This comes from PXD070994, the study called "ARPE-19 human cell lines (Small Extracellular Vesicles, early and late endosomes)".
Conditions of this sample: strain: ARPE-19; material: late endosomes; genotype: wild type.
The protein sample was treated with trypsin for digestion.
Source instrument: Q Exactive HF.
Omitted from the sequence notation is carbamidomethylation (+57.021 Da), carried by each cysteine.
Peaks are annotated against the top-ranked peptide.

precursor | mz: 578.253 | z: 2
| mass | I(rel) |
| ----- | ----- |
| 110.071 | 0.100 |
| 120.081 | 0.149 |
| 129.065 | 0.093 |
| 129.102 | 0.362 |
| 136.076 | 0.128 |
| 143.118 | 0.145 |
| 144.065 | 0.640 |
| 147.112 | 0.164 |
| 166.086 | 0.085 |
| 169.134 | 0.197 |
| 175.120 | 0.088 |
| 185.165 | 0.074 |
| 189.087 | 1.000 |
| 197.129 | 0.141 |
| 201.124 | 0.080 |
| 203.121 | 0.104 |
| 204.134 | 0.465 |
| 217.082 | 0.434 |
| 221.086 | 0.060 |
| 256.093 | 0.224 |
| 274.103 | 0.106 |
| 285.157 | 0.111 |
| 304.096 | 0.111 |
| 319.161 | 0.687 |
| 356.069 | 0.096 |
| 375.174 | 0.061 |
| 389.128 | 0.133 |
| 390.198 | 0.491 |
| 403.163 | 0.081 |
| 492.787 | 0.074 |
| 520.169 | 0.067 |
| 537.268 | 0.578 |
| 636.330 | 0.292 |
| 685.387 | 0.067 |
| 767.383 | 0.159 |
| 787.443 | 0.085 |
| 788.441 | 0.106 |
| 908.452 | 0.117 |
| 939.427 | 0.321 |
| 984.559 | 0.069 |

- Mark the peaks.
  147.112 -> y1; 204.134 -> y2; 319.161 -> y3; 390.198 -> y4; 537.268 -> y5; 636.330 -> y6; 767.383 -> y7; 939.427 -> y9; 217.082 -> b2; 274.103 -> b3; 389.128 -> b4; 520.169 -> b5; 129.102 -> y1-H2O; 256.093 -> b3-H2O; 189.087 -> a2; 304.096 -> int(GDM); 403.163 -> int(GDMV); 120.081 -> immonium F

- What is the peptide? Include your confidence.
  DTGDMVFAN(+0.98)GK, 99%